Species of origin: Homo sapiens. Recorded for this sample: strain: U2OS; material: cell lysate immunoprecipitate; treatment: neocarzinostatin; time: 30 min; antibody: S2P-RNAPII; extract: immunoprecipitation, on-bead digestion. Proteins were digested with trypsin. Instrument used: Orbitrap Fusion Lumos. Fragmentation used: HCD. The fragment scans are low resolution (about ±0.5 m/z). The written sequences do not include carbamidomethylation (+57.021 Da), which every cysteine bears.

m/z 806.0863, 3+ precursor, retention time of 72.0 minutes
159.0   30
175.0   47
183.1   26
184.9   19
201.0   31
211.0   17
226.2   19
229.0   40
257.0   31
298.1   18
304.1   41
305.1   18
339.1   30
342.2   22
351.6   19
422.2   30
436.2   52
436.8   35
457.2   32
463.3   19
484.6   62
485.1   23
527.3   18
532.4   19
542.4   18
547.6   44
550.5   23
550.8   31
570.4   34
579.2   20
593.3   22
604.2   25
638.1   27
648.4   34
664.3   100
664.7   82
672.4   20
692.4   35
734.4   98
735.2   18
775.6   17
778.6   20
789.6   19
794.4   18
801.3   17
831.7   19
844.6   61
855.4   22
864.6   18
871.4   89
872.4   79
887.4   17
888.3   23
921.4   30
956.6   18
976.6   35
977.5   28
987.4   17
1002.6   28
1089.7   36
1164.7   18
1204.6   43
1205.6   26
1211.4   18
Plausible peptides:
- FLDRSDHPMIDINGIIVFGTR [99%]
Theoretical neutral mass: 2415.2369 Da; Error: +0.1 ppm; Share of listed intensity explained: 31%; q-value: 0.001; Precursor neutral mass: 2415.237 Da; Stretches of unproven order: F1-D6, P8-M9, N13-I15, V17-T20
Fragment assignments:
175.0,y1
436.2,b7²⁺
463.3,y4-NH3
550.5,b9²⁺
579.2,y5
664.3,b11²⁺
692.4,y6
734.4,b6
735.2,b6 iso1
871.4,b7
976.6,y9
1089.7,y10
1204.6,y11
1205.6,y11 iso1